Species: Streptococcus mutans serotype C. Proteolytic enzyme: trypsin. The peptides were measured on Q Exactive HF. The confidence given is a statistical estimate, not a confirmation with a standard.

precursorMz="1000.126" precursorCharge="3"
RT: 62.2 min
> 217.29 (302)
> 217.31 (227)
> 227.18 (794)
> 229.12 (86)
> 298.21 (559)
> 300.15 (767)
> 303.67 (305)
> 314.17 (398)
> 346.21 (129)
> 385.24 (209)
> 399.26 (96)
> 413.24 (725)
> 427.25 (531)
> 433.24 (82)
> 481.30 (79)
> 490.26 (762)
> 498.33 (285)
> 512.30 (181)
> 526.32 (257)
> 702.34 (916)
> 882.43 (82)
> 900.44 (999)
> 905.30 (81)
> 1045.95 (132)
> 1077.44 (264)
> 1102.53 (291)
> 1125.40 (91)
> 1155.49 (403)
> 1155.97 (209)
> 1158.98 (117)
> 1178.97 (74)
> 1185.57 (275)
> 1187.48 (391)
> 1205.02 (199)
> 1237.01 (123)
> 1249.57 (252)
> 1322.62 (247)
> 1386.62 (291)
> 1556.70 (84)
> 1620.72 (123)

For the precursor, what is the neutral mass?
It comes to 2997.356 Da, via (m/z − 1.00728) × 3.

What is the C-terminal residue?
Residue: lysine (K).

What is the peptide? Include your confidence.
ILAEVVGYGSNC(cam)DAYHM(ox)TTPTPDGSGAAK (0.99)

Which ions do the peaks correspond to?
346.21 = y(4) | 433.24 = y(5) | 490.26 = y(6) | 702.34 = y(8) | 900.44 = y(10) | 1102.53 = y(12) | 1249.57 = y(13) | 1386.62 = y(14) | 1620.72 = y(16) | 1077.44 = y(21)^2 | 1158.98 = y(22)^2 | 1187.48 = y(23)^2 | 1237.01 = y(24)^2 | 227.18 = b(2) | 298.21 = b(3) | 427.25 = b(4) | 526.32 = b(5) | 882.43 = y(10)-H2O | 1185.57 = y(13)-CH4SO | 1322.62 = y(14)-CH4SO | 1178.97 = y(23)-NH3^2 | 1205.02 = y(24)-CH4SO^2 | 229.12 = EV internal | 300.15 = AEV internal | 314.17 = LAE internal | 413.24 = LAEV internal

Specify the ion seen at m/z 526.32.
It is b(5) at m/z 526.32: the first 5 residues (ILAEV), charge 1+.

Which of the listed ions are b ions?
b2, b3, b4 and b5.

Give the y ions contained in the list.
y4, y5, y6, y8, y10, y12, y13, y14, y16, y21, y22, y23 and y24.